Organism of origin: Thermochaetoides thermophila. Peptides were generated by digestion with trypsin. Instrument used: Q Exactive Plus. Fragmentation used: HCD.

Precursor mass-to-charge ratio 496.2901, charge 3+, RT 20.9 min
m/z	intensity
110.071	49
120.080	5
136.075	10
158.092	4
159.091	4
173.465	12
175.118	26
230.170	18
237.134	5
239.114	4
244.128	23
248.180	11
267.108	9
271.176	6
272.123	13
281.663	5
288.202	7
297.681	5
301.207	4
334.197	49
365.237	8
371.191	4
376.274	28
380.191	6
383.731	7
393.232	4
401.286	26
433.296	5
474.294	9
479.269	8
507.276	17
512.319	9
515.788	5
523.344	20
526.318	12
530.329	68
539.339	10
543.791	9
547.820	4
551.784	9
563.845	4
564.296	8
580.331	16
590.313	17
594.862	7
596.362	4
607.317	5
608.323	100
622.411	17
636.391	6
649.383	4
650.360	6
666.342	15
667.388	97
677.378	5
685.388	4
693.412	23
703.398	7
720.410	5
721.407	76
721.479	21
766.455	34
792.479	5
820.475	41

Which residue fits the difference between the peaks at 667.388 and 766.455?
Taking the difference yields 99.067, in agreement with valine (V), residue mass 99.068.

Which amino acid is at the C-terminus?
R (arginine).

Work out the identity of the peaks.
110.071 = imm H; 136.075 = imm Y; 158.092 = y1-NH3; 175.118 = y1; 230.170 = tag ion; 237.134 = internal VH; 239.114 = internal HE-CO; 267.108 = internal HE; 271.176 = y2-NH3; 288.202 = y2; 334.197 = y5++; 365.237 = a1; 380.191 = internal HEI; 383.731 = y6++; 393.232 = b1; 401.286 = y3; 479.269 = b7++; 507.276 = b3; 512.319 = y4-H2O; 530.329 = y4; 543.791 = b8++; 547.820 = y10++; 580.331 = a4; 590.313 = b4-H2O; 608.323 = b4; 649.383 = y5-H2O; 650.360 = y5-NH3; 667.388 = y5; 693.412 = a5; 703.398 = b5-H2O; 721.407 = b5; 766.455 = y6; 792.479 = a6; 820.475 = b6

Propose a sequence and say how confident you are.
{"(tmt)-YGGTIVHEIIR": "99%"}

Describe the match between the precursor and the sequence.
The computed m/z is 496.2908; the error is therefore -1.5 ppm.